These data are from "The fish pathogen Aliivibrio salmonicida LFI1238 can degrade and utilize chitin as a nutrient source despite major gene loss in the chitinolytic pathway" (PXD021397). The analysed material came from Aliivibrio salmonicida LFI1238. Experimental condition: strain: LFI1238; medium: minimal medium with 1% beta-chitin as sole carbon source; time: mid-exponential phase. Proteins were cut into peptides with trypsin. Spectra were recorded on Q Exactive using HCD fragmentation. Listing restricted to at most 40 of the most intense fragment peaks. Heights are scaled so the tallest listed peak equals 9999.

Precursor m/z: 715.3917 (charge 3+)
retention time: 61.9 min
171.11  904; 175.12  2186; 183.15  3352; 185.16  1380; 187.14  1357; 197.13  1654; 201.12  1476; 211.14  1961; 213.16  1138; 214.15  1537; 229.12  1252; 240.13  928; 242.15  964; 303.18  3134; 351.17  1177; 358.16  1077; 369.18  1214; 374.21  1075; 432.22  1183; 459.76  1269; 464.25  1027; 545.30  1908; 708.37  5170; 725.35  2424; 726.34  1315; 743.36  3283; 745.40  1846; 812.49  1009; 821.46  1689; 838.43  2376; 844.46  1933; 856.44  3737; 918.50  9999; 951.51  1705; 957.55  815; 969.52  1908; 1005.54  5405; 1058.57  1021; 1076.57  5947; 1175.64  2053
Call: QIGSLEDILVASPIYLEQR
Match confidence: firm
Calculated monoisotopic mass: 2143.1525 Da | Bond coverage: 13 of 18 | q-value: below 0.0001 | Source protein: Transcriptional regulator AphB (aphB, B6EJ38) | Residues: 156-174 | Observed mass: 2143.153 Da | Residues whose order the peaks leave open: Q1-I2, G3-D7
Labelled peaks: 175.12 (y1); 303.18 (y2); 432.22 (y3); 545.30 (y4); 708.37 (y5); 821.46 (y6); 918.50 (y7); 459.76 (y7^2+); 1005.54 (y8); 1076.57 (y9); 1175.64 (y10); 242.15 (b2); 743.36 (b7); 856.44 (b8); 969.52 (b9); 1058.57 (y9-18); 369.18 (b4-17); 725.35 (b7-18); 838.43 (b8-18); 951.51 (b9-18); 214.15 (a2); 171.11 (IG internal); 183.15 (PI-28 internal); 185.16 (LV-28 internal); 201.12 (SL internal); 211.14 (PI internal); 213.16 (LV internal); 229.12 (DI internal); 358.16 (LED internal); 374.21 (PIY internal)